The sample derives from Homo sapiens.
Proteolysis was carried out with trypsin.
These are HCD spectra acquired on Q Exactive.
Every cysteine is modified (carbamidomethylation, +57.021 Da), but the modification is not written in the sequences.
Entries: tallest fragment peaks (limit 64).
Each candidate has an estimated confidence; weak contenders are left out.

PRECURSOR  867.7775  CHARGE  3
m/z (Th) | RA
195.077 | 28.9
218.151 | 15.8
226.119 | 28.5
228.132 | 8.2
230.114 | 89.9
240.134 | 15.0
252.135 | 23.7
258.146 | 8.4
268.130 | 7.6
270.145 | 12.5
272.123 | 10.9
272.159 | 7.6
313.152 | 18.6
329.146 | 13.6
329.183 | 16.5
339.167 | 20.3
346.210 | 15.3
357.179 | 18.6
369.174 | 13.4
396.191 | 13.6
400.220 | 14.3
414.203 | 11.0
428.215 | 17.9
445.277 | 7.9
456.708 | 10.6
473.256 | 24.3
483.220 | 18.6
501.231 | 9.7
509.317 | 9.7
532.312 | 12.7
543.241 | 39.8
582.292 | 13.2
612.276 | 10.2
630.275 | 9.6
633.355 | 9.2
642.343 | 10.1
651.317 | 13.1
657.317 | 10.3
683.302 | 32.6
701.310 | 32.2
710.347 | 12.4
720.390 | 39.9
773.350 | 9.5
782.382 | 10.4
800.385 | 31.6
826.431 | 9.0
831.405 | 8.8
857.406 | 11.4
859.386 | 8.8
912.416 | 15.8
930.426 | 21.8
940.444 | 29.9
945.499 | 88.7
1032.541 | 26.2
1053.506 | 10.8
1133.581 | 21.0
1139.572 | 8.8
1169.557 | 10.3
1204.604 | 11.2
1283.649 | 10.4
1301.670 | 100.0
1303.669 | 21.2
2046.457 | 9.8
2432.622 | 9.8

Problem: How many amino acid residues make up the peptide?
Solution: It has 27 residues.

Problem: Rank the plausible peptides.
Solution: TQPSSGVDSAVGTLPATSPQSTSVQAK
Chance of being right: 98%
Other contenders: n/a

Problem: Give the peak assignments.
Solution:
m/z 218.151: y2
m/z 226.119: QP internal
m/z 230.114: b2
m/z 252.135: PAT-H2O internal
m/z 258.146: y5-NH3^2
m/z 270.145: PAT internal
m/z 272.123: PSS internal
m/z 272.159: GTL internal
m/z 313.152: QPS internal
m/z 329.146: PSSG internal
m/z 329.183: y3-NH3
m/z 346.210: y3
m/z 357.179: PATS internal
m/z 396.191: b4-H2O
m/z 414.203: b4
m/z 428.215: PSSGV internal
m/z 445.277: y4
m/z 473.256: y9^2
m/z 483.220: b5-H2O
m/z 501.231: b5
m/z 532.312: y5
m/z 543.241: PSSGVD internal
m/z 582.292: PATSPQ internal
m/z 633.355: y6
m/z 642.343: y13-H2O^2
m/z 657.317: b7
m/z 720.390: y7
m/z 859.386: b9
m/z 912.416: b10-H2O
m/z 930.426: b10
m/z 945.499: y9
m/z 1032.541: y10
m/z 1133.581: y11
m/z 1169.557: b13-H2O
m/z 1204.604: y12
m/z 1283.649: y13-H2O
m/z 1301.670: y13

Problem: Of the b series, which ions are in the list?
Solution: b2, b4, b5, b7, b9 and b10.